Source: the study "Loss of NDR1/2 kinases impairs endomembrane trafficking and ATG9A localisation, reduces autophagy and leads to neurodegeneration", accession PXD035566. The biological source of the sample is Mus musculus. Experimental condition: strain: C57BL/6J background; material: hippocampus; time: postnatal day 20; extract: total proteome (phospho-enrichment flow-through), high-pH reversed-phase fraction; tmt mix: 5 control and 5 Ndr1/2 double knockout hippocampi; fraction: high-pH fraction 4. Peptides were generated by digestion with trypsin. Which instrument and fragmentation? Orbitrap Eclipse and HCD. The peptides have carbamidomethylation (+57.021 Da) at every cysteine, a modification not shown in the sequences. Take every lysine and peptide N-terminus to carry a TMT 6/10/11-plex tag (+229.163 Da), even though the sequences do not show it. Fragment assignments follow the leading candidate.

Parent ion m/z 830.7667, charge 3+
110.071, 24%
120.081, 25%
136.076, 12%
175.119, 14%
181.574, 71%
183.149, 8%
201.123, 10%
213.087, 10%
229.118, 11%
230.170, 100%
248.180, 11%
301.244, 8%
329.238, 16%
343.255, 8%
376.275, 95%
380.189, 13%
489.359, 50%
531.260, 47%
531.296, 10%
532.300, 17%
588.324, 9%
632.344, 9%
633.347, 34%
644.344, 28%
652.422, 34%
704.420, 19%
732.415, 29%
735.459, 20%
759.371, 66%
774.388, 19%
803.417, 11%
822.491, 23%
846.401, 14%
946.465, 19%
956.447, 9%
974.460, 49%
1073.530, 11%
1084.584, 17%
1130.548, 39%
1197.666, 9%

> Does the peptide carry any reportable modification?
Yes, list oxidation on M15.

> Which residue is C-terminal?
K (lysine).

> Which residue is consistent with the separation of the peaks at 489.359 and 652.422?
Between the peaks lies a gap of 163.063, matching tyrosine (Y), for which the residue mass is 163.063.

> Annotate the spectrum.
376.275 y1 +K | 489.359 y2 +L | 652.422 y3 +Y | 531.260 b3 +GED | 644.344 b4 +L | 759.371 b5 +D | 846.401 b6 +S | 974.460 b7 +Q | 1073.530 b8 +V | 1130.548 b9 +G | 735.459 y4-CH4SO | 822.491 y5-CH4SO | 1084.584 y7-CH4SO | 1197.666 y8-CH4SO | 956.447 b7-H2O | 946.465 a7 | 201.123 DL-CO internal | 229.118 DL internal | 120.081 Imm-F | 136.076 Imm-Y | 230.170 cleaved tag

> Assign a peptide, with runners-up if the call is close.
GEDLDSQVGVIDFSM[Oxidation]YLK
Probability: 0.99